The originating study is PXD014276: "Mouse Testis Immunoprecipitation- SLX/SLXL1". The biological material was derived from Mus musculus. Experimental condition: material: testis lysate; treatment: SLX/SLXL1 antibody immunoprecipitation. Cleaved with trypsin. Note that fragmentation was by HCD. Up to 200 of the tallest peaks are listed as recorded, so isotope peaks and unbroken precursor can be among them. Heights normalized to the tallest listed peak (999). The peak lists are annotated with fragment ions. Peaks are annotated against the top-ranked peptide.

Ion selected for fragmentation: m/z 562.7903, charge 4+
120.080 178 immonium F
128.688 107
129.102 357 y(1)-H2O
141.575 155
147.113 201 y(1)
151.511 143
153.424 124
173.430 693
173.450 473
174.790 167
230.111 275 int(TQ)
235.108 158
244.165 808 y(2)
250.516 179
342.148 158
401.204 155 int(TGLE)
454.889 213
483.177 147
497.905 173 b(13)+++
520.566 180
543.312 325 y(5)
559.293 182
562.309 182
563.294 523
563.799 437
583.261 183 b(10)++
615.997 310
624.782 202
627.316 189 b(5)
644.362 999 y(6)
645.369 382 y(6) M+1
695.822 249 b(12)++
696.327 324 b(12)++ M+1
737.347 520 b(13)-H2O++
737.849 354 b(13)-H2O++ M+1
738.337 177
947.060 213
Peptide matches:
1. KVHFDTQDHGPQTITGLEPK, probability 90%
PTMs: none
Share of listed intensity explained: 53%
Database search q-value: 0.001
Source protein: Stabilizer of axonemal microtubules 4 (Saxo4, Q148A4)
Residues: 130-149
Organism: Mus musculus
Precursor neutral mass: 2247.132 Da
Stretches of unproven order: K1-D5, T6-G10, P11-Q12, G16-E18